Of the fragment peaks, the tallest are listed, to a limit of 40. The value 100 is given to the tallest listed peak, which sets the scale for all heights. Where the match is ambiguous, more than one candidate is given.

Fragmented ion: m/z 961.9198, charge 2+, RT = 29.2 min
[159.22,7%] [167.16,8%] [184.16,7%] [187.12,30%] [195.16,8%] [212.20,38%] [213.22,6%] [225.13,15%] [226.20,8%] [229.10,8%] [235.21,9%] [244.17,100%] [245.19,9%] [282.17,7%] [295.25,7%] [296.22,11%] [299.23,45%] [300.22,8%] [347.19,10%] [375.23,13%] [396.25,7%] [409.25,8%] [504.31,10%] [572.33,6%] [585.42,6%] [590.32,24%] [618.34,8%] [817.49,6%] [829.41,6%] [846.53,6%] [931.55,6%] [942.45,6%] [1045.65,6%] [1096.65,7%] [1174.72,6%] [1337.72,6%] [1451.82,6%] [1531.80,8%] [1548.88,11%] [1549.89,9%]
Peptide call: GEGMPNYENNNLHGTLY
Assignment confidence: 0.99
Alternatives: -
Molecular formula: C82H119N23O29S
Share of listed intensity explained: 52%
Bond coverage: 12 of 16
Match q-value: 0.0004
Source protein: DnaJ homolog shv (LOC552223, A0A7M7GXL7)
Neutral mass: 1921.825 Da
Specificity: one end was not made by the enzyme
Order taken from the database: G1-E2, N11-L12, H13-G14, L16-Y17
Fragment matches:
[159.22,7%][a2] [167.16,8%][unassigned] [184.16,7%][unassigned] [187.12,30%][b2] [195.16,8%][unassigned] [212.20,38%][unassigned] [213.22,6%][unassigned] [225.13,15%][unassigned] [226.20,8%][unassigned] [229.10,8%][unassigned] [235.21,9%][unassigned] [244.17,100%][b3] [245.19,9%][unassigned] [282.17,7%][unassigned] [295.25,7%][y2] [296.22,11%][unassigned] [299.23,45%][unassigned] [300.22,8%][unassigned] [347.19,10%][a4] [375.23,13%][b4] [396.25,7%][y3] [409.25,8%][unassigned] [504.31,10%][unassigned] [572.33,6%][y5-H2O] [585.42,6%][unassigned] [590.32,24%][y5] [618.34,8%][unassigned] [817.49,6%][y7] [829.41,6%][unassigned] [846.53,6%][unassigned] [931.55,6%][y8] [942.45,6%][unassigned] [1045.65,6%][y9] [1096.65,7%][unassigned] [1174.72,6%][y10] [1337.72,6%][y11] [1451.82,6%][y12] [1531.80,8%][y13-NH3] [1548.88,11%][y13] [1549.89,9%][y13 M+1]

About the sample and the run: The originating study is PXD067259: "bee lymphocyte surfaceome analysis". Biological source: Apis mellifera. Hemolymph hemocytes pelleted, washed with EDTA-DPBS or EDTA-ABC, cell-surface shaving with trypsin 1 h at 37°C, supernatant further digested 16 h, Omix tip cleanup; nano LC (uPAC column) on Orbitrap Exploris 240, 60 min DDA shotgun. Experimental condition: material: hemocytes; extract: cell-surface tryptic shaving peptides. Proteins were proteolysed with trypsin. Instrument: Orbitrap Exploris 240; fragmentation: HCD. Fragment m/z values are accurate only to about 0.5.